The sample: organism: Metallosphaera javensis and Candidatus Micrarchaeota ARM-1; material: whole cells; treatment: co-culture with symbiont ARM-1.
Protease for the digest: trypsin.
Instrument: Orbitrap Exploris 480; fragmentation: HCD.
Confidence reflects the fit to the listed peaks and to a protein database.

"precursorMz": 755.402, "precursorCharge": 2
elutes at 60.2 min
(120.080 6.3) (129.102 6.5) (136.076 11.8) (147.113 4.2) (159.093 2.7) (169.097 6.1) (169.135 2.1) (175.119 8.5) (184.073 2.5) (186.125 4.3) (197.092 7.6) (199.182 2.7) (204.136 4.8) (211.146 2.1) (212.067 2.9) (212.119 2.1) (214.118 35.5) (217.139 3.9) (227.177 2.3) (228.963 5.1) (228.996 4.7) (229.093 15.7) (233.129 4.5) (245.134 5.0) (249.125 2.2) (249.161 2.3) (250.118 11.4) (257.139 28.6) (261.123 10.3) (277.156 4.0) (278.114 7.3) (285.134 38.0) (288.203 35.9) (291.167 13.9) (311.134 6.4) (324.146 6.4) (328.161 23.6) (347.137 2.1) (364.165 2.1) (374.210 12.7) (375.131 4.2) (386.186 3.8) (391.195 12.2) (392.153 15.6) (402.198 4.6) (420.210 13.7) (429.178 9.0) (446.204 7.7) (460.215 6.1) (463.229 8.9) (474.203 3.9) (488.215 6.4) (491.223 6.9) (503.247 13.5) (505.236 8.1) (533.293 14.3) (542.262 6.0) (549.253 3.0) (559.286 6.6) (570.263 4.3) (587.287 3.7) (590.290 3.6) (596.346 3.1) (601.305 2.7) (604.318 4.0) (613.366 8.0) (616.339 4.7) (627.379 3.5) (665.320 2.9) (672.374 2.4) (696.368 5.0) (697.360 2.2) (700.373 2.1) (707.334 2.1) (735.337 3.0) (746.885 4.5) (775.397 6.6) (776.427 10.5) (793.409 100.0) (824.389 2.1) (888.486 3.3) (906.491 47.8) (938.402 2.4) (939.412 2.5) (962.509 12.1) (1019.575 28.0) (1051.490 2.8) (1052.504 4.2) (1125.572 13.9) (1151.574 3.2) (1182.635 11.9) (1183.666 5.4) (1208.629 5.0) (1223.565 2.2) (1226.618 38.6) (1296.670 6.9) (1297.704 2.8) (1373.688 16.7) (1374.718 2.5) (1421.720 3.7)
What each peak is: 129.102 -> y_1-H2O; 136.076 -> imm. Y; 147.113 -> y_1; 186.125 -> a_2; 197.092 -> b_2-NH3; 199.182 -> LL-CO internal; 204.136 -> y_2; 211.146 -> LP internal; 214.118 -> b_2; 227.177 -> LL internal; 229.093 -> NN internal; 233.129 -> PY-CO internal; 249.161 -> YL-CO internal; 250.118 -> NY-CO internal; 261.123 -> PY internal; 277.156 -> YL internal; 278.114 -> NY internal; 291.167 -> y_3; 311.134 -> b_3-NH3; 328.161 -> b_3; 374.210 -> LPY internal; 391.195 -> NYL internal; 392.153 -> NNY internal; 402.198 -> y_4-H2O; 420.210 -> y_4; 463.229 -> a_4; 474.203 -> b_4-NH3; 491.223 -> b_4; 503.247 -> PYLE internal; 505.236 -> NNYL internal; 533.293 -> y_5; 587.287 -> b_5-NH3; 604.318 -> b_5; 696.368 -> y_6; 697.360 -> y_12-NH3^2; 700.373 -> b_6-NH3; 746.885 -> p-NH3^2; 775.397 -> y_7-H2O; 793.409 -> y_7; 888.486 -> y_8-H2O; 906.491 -> y_8; 1019.575 -> y_9; 1182.635 -> y_10; 1296.670 -> y_11
Top candidate: VNNYLLPYLESGK
Estimated confidence: 99%
PTMs: none | Residues the ladder does not order: V1-N2
Further peaks fit a co-eluting peptide: HFTYWYPLDLR/2 at m/z 755.88, with 175.119 -> y_1; 285.134 -> b_2; 288.203 -> y_2; 613.366 -> y_5; 776.427 -> y_6; 962.509 -> y_7; 1125.572 -> y_8; 1226.618 -> y_9; 1373.688 -> y_10